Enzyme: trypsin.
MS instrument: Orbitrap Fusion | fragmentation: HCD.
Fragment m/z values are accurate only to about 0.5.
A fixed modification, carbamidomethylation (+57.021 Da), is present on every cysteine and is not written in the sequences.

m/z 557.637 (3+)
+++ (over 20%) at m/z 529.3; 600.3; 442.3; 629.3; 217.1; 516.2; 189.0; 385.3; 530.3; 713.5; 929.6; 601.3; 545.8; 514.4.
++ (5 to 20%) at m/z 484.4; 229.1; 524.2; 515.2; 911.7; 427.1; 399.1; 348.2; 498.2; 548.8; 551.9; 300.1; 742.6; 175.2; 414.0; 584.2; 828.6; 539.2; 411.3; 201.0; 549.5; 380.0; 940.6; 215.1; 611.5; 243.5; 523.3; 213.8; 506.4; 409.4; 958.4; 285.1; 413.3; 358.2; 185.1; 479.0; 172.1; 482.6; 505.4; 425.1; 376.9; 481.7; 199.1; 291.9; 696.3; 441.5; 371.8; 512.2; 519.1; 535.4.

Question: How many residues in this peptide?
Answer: It has 16 residues.

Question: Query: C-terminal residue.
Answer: Arginine, i.e. R.

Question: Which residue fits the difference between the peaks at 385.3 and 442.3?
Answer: Peak-to-peak difference 57.0; matches glycine (G), residue mass 57.0.

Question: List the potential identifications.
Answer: SEVEALITDLASGPLR - firm

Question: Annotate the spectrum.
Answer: 175.2 = y1, 189.0 = a2, 199.1 = b2-H2O, 217.1 = b2, 385.3 = y3, 442.3 = y4, 498.2 = b5-H2O, 516.2 = b5, 529.3 = y5, 530.3 = y5 isotope, 551.9 = precursor-H2O 3+, 600.3 = y6, 601.3 = y6 isotope, 629.3 = b6, 713.5 = y7, 929.6 = y9, 958.4 = b9

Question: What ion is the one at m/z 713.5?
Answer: The peak at m/z 713.5 is y7: the last 7 residues (LASGPLR), charge 1+.

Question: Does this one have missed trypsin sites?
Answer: None.

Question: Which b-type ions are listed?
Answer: b2, b5, b6 and b9.

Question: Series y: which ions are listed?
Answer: y1, y3, y4, y5, y6, y7 and y9.